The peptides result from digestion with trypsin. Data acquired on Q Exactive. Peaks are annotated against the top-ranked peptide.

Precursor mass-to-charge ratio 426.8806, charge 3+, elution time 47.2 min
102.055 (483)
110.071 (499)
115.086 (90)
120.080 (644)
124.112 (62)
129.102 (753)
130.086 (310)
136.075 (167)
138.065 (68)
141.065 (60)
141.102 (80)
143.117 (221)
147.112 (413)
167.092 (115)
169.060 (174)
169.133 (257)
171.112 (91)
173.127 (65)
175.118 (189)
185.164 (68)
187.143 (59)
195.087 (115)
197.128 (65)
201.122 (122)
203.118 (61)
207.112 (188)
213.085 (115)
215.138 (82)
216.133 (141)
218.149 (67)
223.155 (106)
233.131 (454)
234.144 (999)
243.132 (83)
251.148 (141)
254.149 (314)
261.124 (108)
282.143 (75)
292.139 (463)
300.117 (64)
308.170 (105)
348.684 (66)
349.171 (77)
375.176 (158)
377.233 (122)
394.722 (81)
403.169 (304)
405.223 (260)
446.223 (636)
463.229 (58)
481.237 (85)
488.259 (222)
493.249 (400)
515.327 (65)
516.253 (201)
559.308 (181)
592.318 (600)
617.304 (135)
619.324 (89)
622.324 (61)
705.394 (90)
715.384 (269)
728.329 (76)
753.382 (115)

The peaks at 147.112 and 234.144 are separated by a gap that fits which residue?
The residue mass of serine (S) is 87.032, which matches the gap of 87.032.

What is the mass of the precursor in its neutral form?
1277.620 Da, calculated as (m/z − 1.00728) × 3.

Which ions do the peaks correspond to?
147.112 [y1], 234.144 [y2], 349.171 [y3], 446.223 [y4], 559.308 [y5], 348.684 [y6 2+], 753.382 [y7], 129.102 [y1-H2O], 130.086 [y1-NH3], 216.133 [y2-H2O], 481.237 [y9-H2O 2+], 169.060 [b2-H2O], 282.143 [b3-H2O], 102.055 [a1], 292.139 [internal PGH], 300.117 [internal PDS], 308.170 [internal GHI], 405.223 [internal PGHI], 463.229 [internal HIPD], 617.304 [internal PGHIPD], 110.071 [immonium H]

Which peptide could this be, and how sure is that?
EGIEPGHIPDSK
Assignment confidence: very strong

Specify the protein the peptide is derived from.
Sulfurtransferase (MEDL_7097, A0A8S3QBF6), residues 203 to 214.

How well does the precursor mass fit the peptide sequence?
Referenced to the computed m/z of 426.8823, the error is -4.1 ppm.

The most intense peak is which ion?
m/z 234.144 is due to y2, that is, the last 2 residues (SK), charge 1+.